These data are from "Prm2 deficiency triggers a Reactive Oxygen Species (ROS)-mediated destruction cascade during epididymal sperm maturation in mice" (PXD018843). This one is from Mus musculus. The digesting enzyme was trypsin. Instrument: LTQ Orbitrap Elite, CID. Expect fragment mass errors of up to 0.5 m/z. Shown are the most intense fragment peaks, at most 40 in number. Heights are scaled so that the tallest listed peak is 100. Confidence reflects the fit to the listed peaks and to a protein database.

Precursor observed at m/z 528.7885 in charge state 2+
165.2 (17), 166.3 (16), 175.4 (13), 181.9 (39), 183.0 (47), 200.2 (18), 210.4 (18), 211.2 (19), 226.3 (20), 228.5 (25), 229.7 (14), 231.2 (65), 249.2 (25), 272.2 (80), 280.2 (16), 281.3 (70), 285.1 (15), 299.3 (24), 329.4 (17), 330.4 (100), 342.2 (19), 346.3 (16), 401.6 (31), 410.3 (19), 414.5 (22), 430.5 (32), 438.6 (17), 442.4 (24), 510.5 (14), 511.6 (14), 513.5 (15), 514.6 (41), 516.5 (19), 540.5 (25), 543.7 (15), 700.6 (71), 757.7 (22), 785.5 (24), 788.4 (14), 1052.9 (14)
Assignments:
ion	m/z
y1	175.4
y2	272.2
y3	401.6
y4	514.6
y6	700.6
b5	414.5
b6	543.7
b8	785.5
a4	329.4
Proposed peptide: VGISGEIEPR - 95%
PTMs: none; Calculated mass: 1055.5611 Da; Explained intensity: 28%; Cleavages seen: 6 of 9; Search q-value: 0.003; Organism: Mus musculus; Order not shown by the fragments: V1-S4